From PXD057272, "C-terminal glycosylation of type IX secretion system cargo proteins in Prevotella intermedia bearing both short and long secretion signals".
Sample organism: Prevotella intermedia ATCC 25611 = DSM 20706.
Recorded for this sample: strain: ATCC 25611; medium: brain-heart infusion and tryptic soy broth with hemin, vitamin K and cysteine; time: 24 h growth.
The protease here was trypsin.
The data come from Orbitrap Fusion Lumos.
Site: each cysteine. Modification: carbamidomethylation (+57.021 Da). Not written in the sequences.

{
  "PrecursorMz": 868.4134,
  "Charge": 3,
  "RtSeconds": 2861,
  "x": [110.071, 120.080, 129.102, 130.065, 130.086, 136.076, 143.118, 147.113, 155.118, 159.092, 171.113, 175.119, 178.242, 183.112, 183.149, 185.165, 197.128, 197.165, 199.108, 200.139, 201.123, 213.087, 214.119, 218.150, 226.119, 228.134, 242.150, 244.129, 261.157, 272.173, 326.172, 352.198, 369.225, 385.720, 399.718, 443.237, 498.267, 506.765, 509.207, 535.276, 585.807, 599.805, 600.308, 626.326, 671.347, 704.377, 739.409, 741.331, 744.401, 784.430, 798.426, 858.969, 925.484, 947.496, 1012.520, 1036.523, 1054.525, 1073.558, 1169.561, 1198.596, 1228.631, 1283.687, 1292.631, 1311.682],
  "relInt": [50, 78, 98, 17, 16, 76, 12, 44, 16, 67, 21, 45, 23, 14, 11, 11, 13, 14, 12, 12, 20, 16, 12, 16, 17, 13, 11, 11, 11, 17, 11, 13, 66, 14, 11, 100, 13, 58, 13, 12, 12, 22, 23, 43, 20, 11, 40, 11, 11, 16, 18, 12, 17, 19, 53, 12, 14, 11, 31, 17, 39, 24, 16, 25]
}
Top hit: WSDKVMELMNTVDEWIQEPPR - fairly high
Mods: none | Formula: C115H175N29O36S2 | Share of listed intensity explained: 23% | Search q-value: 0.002 | Source protein: Elongation factor Tu (tuf, A0A2G9IHV0) | Order not shown by the fragments: W1-V12
Identified fragments: 159.092 Imm-W, 369.225 y3, 175.119 y1, 626.326 y5, 739.409 y6, 1169.561 y9, 925.484 y7, 272.173 y2, 1054.525 y8, 498.267 y4, 352.198 y3-NH3, 1036.523 y8-H2O
Likely also present: IDRLYHVDWIPTM(+15.99)YLIDPNGR (3+, m/z 868.44): 443.237 y4, 671.347 y6, 784.430 y7, 798.426 b6, 947.496 y8, 1012.520 b8, 1198.596 b9, 1292.631 y11, 1311.682 b10